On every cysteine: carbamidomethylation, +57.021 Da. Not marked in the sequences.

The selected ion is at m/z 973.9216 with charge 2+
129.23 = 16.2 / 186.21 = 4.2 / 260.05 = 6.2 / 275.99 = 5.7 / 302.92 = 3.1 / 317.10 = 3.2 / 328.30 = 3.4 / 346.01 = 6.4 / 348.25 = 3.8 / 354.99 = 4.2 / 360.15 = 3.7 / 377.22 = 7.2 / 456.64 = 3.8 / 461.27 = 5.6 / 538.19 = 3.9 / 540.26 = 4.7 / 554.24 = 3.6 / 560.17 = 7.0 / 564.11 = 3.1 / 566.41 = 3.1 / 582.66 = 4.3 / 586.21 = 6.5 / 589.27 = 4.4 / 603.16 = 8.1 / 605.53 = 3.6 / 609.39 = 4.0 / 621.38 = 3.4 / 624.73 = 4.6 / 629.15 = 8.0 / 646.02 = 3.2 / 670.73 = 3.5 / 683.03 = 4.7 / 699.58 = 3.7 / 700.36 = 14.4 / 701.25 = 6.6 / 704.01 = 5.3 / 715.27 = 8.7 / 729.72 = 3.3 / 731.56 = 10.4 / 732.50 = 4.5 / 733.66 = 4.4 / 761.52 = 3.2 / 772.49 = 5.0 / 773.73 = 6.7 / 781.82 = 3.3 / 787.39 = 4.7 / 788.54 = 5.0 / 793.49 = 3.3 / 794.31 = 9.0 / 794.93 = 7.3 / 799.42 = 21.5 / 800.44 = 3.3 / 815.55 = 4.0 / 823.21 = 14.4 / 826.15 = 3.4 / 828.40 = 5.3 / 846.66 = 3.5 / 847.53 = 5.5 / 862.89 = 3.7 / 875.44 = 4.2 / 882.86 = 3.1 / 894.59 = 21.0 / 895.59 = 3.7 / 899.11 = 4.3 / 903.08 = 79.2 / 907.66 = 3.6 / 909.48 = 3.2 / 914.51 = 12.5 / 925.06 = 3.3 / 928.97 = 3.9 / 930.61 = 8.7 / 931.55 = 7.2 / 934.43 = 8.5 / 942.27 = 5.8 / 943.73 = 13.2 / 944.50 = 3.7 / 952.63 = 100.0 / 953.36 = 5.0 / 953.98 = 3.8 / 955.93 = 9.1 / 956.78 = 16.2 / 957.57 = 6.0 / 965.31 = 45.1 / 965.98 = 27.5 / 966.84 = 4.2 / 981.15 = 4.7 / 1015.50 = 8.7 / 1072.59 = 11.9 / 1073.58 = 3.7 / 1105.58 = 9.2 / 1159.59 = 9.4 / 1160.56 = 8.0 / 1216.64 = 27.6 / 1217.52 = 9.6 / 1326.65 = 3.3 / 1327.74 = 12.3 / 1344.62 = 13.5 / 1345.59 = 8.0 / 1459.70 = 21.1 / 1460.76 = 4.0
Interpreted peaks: 377.22 -> y3 | 540.26 -> y4 | 700.36 -> y5 | 799.42 -> y6 | 914.51 -> y7 | 1015.50 -> y8 | 1072.59 -> y9 | 1159.59 -> y10 | 1216.64 -> y11 | 1344.62 -> y12 | 1459.70 -> y13 | 794.31 -> y14^2 | 823.21 -> y15^2 | 903.08 -> y16^2 | 360.15 -> b3 | 731.56 -> b6 | 788.54 -> b7 | 875.44 -> b8 | 1326.65 -> y12-18 | 586.21 -> b5-17 | 965.31 -> precursor-18^2 | 701.25 -> y5 13C | 732.50 -> b6 13C | 800.44 -> y6 13C | 1073.58 -> y9 13C | 1160.56 -> y10 13C | 1217.52 -> y11 13C | 1345.59 -> y12 13C | 1460.76 -> y13 13C
Candidate: (+43.01)-VCGKDQGSGTDVCYTTR
How sure: fairly confident, 85%
Bond coverage: 14 of 16
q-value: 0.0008
Species: Methylorubrum extorquens

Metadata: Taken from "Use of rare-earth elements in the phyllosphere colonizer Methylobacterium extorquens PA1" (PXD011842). The sample was taken from Methylorubrum extorquens PA1. Conditions of this sample: strain: PA1; material: bacterial cells; setting: in planta (Arabidopsis thaliana phyllosphere). The proteins were cleaved with trypsin. Measured on Orbitrap Fusion (HCD). Expect fragment mass errors of up to 0.5 m/z.